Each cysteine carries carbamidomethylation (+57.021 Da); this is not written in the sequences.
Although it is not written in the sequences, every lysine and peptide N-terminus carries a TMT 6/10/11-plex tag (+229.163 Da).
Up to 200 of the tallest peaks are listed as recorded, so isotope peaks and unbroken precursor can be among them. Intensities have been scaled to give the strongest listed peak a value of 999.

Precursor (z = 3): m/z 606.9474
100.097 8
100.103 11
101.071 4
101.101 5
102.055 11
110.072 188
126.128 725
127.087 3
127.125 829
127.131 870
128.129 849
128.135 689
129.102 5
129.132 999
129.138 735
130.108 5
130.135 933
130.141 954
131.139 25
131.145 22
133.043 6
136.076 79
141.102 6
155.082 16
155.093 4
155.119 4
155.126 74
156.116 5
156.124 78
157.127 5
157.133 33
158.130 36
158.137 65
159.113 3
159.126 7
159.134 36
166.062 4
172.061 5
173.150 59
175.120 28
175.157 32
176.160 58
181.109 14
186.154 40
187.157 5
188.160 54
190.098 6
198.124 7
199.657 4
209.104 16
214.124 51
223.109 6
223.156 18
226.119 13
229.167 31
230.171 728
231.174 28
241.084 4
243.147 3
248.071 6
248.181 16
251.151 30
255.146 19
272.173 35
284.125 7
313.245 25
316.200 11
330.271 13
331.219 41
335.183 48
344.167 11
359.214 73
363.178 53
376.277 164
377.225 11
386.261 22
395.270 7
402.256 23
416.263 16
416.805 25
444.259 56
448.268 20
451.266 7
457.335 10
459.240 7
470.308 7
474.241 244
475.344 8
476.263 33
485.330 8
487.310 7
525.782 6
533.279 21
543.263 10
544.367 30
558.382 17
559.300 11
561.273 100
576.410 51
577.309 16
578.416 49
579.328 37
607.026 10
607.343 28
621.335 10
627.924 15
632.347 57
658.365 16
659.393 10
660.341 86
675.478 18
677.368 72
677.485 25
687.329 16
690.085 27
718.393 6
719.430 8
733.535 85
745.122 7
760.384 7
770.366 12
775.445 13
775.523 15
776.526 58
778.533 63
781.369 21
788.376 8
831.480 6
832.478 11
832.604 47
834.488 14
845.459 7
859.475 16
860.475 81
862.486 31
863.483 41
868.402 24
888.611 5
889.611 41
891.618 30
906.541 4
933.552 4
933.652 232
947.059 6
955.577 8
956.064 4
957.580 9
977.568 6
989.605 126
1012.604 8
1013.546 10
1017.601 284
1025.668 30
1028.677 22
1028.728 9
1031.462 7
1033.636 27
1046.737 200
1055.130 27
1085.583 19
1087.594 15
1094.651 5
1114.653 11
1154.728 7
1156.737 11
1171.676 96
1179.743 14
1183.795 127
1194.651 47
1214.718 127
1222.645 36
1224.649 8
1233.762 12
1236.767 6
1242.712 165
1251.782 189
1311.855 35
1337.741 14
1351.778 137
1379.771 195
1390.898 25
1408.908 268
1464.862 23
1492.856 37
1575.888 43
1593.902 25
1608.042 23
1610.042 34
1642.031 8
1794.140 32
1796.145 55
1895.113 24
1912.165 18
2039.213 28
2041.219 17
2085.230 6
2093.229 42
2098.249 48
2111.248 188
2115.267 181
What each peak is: y1 +R 175.120, y2 +P 272.173, y5 +SYV 621.335, y6 +C 781.369, y7 +S 868.402, y8 +Y 1031.462, b2 +DN 459.240, b5 +GNG 687.329, b6 +T 788.376, y2-NH3 255.146, b6-H2O 770.366, a6 760.384, immonium C(cam) 133.043, immonium Y 136.076, whole tag 230.171, reporter ion 126.128, reporter ion 127.125, reporter ion 127.131, reporter ion 128.129, reporter ion 128.135, reporter ion 129.132, reporter ion 129.138, reporter ion 130.135, reporter ion 130.141, reporter ion 131.139, reporter ion 131.145, whole tag iso1 231.174
Peptide matches:
#1 DNGNGTYSCSYVPR 90%
Mods: only the fixed ones; Bond coverage: 8 of 13; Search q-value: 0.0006; Species: Homo sapiens; Order taken from the database: D1-N2, G3-G5, S10-V12

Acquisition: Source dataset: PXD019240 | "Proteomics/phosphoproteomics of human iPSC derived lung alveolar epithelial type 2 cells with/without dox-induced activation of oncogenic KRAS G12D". Organism of origin: Homo sapiens. Tryptic digestion, TMT 10-plex labelling of eight samples, pooling, basic reversed-phase HPLC into 12 fractions; each fraction analysed directly for proteome and after phosphopeptide enrichment; HCD on Q Exactive HF-X; MaxQuant/Andromeda peak lists. Conditions of this sample: strain: iPSC line with NKX2-1 GFP and SFTPC tdTomato reporters; material: iPSC-derived alveolar epithelial type 2 cells; genotype: doxycycline-inducible KRAS G12D in AAVS1; extract: whole proteome; tmt mix: doxycycline vs vehicle. Cleaved with trypsin. Recorded on Q Exactive HF-X. Note that fragments of known charge are reported as if singly charged.